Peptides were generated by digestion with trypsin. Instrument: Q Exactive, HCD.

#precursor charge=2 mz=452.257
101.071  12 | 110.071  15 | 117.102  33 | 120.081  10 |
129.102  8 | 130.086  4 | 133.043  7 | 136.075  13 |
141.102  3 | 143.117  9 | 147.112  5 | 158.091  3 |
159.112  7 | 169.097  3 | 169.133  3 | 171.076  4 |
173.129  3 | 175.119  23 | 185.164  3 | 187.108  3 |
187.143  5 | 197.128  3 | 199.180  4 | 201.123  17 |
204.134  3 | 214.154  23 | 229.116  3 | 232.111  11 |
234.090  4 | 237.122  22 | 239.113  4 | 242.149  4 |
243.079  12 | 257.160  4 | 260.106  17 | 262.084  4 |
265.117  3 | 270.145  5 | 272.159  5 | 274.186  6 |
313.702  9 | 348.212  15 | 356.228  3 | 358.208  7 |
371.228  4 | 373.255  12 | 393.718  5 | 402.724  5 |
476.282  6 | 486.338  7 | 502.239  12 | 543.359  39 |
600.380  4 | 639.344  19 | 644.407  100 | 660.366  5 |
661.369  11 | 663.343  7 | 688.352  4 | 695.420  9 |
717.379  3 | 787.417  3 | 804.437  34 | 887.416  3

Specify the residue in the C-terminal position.
The residue is arginine (R).

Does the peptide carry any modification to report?
Yes. Modification(s): carbamidomethylation on C2.

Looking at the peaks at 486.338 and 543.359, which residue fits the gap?
The spacing comes out at 57.021. That corresponds to glycine (G), residue mass 57.021.

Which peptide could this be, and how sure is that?
VC[Carbamidomethyl]TGLVVR (secure, 99%)

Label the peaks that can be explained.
[(133.043, "immonium C(cam)"), (158.091, "y1-NH3"), (175.119, "y1"), (232.111, "a2"), (234.090, "C[Carbamidomethyl]T-CO internal"), (257.160, "y2-NH3"), (260.106, "b2"), (262.084, "C[Carbamidomethyl]T internal"), (272.159, "TGL internal"), (274.186, "y2"), (313.702, "y6-H2O 2+"), (356.228, "y3-NH3"), (371.228, "TGLV internal"), (373.255, "y3"), (393.718, "y7-H2O 2+"), (402.724, "y7 2+"), (486.338, "y4"), (543.359, "y5"), (644.407, "y6"), (787.417, "y7-NH3"), (804.437, "y7")]